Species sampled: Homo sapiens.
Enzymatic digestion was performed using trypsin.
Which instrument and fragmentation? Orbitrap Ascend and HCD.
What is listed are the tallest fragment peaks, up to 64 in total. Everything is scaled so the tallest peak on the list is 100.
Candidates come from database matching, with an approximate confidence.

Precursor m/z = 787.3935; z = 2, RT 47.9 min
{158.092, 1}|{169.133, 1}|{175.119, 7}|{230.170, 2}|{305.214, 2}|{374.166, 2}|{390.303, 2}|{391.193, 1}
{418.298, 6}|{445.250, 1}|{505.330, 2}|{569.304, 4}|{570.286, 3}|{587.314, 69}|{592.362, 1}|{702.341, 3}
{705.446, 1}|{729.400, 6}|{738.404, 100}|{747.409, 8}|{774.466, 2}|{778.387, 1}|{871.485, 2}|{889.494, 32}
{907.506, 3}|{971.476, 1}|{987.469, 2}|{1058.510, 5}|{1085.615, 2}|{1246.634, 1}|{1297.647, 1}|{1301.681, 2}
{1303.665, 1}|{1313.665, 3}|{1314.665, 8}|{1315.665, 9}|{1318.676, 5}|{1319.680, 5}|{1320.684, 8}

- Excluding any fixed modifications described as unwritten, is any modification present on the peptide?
  Yes, modified as follows: a TMTpro tag on the N-terminus and phosphorylation on S5.

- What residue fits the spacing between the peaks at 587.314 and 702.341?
  Gap of 115.027 observed, consistent with residue mass 115.027 for aspartate (D).

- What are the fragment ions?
  175.12: y1, 391.19: y3, 587.31: y5, 702.34: y6, 418.30: b1, 505.33: b2, 592.36: b3, 705.45: b4, 987.47: b6, 158.09: y1-NH3, 374.17: y3-NH3, 569.30: y5-H2O, 570.29: y5-NH3, 971.48: y9-H3PO4, 1058.51: y10-H3PO4, 774.47: b5-H3PO4, 889.49: b6-H3PO4, 1085.62: b8-H3PO4, 1301.68: b10-H3PO4, 390.30: a1, 738.40: precursor-H3PO4(2+), 778.39: precursor-H2O(2+), 305.21: tag ion

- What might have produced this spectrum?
  [+304.2071]-LSSLS[+79.9663]DPVSER [99%]

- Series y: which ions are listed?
  y1, y3, y5 and y6.

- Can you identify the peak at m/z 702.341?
  m/z 702.341 corresponds to y6, i.e. the last 6 residues (DPVSER), charge 1+.

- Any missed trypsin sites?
  Missed cleavages: none.

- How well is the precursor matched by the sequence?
  The expected m/z is 787.3933, making the error +0.2 ppm.